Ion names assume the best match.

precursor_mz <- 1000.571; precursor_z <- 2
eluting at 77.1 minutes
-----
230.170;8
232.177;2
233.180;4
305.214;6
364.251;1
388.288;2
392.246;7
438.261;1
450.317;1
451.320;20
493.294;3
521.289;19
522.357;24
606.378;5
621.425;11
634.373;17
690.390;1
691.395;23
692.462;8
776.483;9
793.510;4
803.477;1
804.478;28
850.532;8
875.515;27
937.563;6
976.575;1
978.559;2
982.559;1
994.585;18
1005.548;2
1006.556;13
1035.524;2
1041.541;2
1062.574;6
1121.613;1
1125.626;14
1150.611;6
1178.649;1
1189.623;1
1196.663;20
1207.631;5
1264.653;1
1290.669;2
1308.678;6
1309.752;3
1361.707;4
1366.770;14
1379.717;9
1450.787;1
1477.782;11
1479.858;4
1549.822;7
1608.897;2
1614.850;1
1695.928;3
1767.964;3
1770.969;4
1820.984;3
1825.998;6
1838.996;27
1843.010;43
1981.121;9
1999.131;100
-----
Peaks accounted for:
451.320,y1
522.357,y2
621.425,y3
692.462,y4
793.510,y5
850.532,y6
937.563,y7
994.585,y8
1125.626,y9
1196.663,y10
1309.752,y11
1366.770,y12
1479.858,y13
1608.897,y14
392.246,b1
521.289,b2
634.373,b3
691.395,b4
804.478,b5
875.515,b6
1006.556,b7
1150.611,b9
1207.631,b10
1308.678,b11
1379.717,b12
1549.822,b14
776.483,y5-17
976.575,y8-18
1178.649,y10-18
1189.623,b10-18
1290.669,b11-18
1361.707,b12-18
364.251,a1
493.294,a2
606.378,a3
978.559,a7
305.214,intact tag
Candidate peptides:
1. (+304.21)-SEIGIAMGSGTAVAK(+304.21) (prob. 99%)
Bond coverage: 14 of 14
Precursor neutral mass: 1999.127 Da

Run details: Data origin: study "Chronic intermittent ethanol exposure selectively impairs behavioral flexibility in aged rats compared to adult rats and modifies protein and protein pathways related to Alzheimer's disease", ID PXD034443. Taxon: Rattus norvegicus. Conditions of this sample: material: hippocampus; time: young adult (8 weeks old at start); tmt mix: ethanol gavage and water gavage rats; fraction: 6. Digestion: trypsin. These spectra were measured on Q Exactive HF.